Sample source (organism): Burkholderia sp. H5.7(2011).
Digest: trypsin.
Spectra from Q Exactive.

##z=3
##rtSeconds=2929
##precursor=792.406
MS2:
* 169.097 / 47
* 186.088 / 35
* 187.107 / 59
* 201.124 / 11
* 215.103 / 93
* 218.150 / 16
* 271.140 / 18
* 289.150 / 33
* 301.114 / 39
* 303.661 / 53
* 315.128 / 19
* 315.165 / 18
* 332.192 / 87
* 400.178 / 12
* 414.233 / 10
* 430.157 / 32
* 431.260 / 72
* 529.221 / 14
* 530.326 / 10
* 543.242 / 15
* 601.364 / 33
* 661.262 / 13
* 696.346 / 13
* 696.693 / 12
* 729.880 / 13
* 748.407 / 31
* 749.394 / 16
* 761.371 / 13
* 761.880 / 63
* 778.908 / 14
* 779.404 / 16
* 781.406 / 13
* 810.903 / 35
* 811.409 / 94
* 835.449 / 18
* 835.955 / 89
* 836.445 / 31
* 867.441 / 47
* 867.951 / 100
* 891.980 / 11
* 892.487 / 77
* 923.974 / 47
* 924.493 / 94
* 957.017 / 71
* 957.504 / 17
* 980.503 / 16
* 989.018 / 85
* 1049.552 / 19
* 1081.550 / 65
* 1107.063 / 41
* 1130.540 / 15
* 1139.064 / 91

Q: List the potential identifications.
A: {"VDGQELLVMREEDIM[+15.9949]AVVNAK": "strong, 85%", "VDGQELLVM[+15.9949]REEDIMAVVNAK": "very weak, 15%"}
Localization is not certain.

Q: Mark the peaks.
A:
* 187.107 = a2
* 201.124 = y2-NH3
* 215.103 = b2
* 218.150 = y2
* 301.114 = int DGQ
* 315.128 = int GQE
* 315.165 = y3-NH3
* 332.192 = y3
* 400.178 = b4
* 414.233 = y4-NH3
* 430.157 = int DGQE
* 431.260 = y4
* 529.221 = b5
* 530.326 = y5
* 601.364 = y6
* 748.407 = y7
* 761.371 = y13^2
* 778.908 = y14-CH4SO^2
* 779.404 = y14-CH4SO^2 M+1
* 810.903 = y14^2
* 835.449 = y15-CH4SO^2
* 836.445 = b8-H2O
* 867.441 = y15^2
* 923.974 = y16^2

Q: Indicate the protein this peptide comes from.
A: Co-chaperonin GroES (groES, Q9ZFE1, Burkholderia cepacia), residues 77 to 97.